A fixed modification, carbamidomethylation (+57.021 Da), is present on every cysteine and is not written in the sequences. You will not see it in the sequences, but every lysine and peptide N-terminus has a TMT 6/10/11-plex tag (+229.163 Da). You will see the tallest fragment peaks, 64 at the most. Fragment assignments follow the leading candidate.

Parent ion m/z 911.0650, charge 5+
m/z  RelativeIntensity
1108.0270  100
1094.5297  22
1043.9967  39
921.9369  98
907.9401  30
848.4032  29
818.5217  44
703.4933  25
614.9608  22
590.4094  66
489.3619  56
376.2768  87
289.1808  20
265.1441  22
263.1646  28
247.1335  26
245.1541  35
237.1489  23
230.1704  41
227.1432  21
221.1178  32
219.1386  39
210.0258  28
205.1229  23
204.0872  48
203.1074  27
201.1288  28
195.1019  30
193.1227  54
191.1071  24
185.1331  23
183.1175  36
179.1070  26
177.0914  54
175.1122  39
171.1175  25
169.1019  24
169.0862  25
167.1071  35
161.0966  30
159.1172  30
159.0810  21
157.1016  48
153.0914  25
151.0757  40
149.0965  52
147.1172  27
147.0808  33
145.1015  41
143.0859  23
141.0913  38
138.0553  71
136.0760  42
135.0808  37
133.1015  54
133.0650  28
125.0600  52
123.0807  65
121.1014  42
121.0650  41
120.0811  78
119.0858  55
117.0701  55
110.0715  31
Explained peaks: {"376.2768": "y1 +K", "489.3619": "y2 +I", "590.4094": "y3 +T", "703.4933": "y4 +L", "818.5217": "y5 +D", "848.4032": "b13++", "921.9369": "b14++ +F", "614.9608": "b14+++", "1043.9967": "b16++ +PF", "1108.0270": "b17++ +Q", "110.0715": "immonium H", "120.0811": "immonium F", "230.1704": "whole tag"}
Match: EDGTWGTEHREPAFPFQPGSITEVCITFDQADLTIK
Estimated confidence: 90%
Next best: -
Precursor mass error: +9.1 ppm
Matched intensity: 29%
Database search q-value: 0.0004
Source protein: Galectin-1 (Lgals1, P16045)
Residues: 65-100
Taxon: Mus musculus
Measured neutral mass: 4550.289 Da
Order not fixed by the main ion series: E1-A13, P15-F16, P18-A31

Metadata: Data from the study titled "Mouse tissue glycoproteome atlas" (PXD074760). The sample is from Mus musculus. Recorded for this sample: strain: C57BL/6N; material: small intestine; extract: glycopeptide enriched (ZIC-HILIC); sex: 5 male and 5 female mice plus pooled reference in one TMT set. The digestion used trypsin. The fragmentation method was HCD, and the measurements were made on Orbitrap Exploris 240.